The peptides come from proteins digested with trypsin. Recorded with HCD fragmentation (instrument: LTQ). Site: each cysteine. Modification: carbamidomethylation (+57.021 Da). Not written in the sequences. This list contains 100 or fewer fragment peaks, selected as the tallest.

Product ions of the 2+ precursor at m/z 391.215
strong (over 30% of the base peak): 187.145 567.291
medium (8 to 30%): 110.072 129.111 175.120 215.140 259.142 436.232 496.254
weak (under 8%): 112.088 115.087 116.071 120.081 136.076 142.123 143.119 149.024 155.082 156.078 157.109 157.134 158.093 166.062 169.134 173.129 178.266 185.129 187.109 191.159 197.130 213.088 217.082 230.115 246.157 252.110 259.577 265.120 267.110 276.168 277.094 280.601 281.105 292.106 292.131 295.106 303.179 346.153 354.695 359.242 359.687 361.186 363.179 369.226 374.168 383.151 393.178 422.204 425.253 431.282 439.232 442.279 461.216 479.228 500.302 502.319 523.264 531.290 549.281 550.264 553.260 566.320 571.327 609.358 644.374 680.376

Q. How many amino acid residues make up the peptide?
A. The peptide is 7 residues long.

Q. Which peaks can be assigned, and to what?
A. {"175.120": "y1", "276.168": "y2", "439.232": "y3", "496.254": "y4", "567.291": "y5", "680.376": "y6", "215.140": "b2", "157.109": "y1-H2O", "158.093": "y1-NH3", "259.142": "y2-NH3", "422.204": "y3-NH3", "479.228": "y4-NH3", "549.281": "y5-H2O", "550.264": "y5-NH3", "197.130": "b2-H2O", "187.145": "a2", "157.134": "internal LA-CO", "185.129": "internal LA", "265.120": "internal YT", "292.131": "internal AGY", "393.178": "internal AGYT", "112.088": "R-NH3 immonium", "136.076": "Y immonium"}

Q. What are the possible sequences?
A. TLAGYTR (prob. 99%)

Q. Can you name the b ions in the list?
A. b2.

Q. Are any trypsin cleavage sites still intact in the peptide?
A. No missed cleavages.

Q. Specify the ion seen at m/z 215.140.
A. The ion at m/z 215.140 is b2, corresponding to the first 2 residues (TL), charge 1+.

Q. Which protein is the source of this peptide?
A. Probable altronate hydrolase protein (RHE_CH00495, Q2KCX0), residues 180 to 186.